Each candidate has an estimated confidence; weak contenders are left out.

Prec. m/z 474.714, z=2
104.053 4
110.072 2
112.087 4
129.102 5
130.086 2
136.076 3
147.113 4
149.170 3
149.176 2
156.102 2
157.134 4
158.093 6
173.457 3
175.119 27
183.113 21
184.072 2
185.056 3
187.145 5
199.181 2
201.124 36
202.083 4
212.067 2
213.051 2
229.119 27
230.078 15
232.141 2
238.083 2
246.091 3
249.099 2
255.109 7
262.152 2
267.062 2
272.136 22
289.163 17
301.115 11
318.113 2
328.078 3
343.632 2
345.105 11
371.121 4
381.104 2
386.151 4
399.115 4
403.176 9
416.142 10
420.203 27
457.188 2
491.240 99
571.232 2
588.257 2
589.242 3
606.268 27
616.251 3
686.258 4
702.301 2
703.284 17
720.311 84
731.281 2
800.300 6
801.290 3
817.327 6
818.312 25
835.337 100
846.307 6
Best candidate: IDNDAMNR
Certainty: 99%
Runners-up: nothing close
Monoisotopic mass: 947.4131 Da | Cleavages seen: 7 of 7 | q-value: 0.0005 | Protein match: Protein translocase subunit SecD (secD, D5RBP1) | Taxon: Fusobacterium nucleatum | Measured neutral mass: 947.413 Da | Residues the ladder does not order: none
Identified fragments:
- y1 +R, 175.12
- y2 +N, 289.16
- y3 +M, 420.20
- y4 +A, 491.24
- y5 +D, 606.27
- y6 +N, 720.31
- y7 +D, 835.34
- b2 +ID, 229.12
- y1-NH3, 158.09
- y2-NH3, 272.14
- y3-NH3, 403.18
- y5-H2O, 588.26
- y5-NH3, 589.24
- y6-H2O, 702.30
- y6-NH3, 703.28
- y7-H2O, 817.33
- y7-NH3, 818.31
- a2, 201.12
- internal DN-CO, 202.08
- internal DN, 230.08
- internal MN, 246.09
- internal NDA, 301.12
- internal DAM, 318.11
- internal DND, 345.11
- internal DNDA, 416.14
- imm. M, 104.05
- imm. R-NH3, 112.09

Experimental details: Source species: Fusobacterium nucleatum subsp. nucleatum ATCC 23726. Experimental condition: strain: ATCC 23726; material: cells; genome: NZ_CP028109.1. Cleaved with trypsin. Fragmentation was carried out by HCD, with Orbitrap Fusion as the instrument.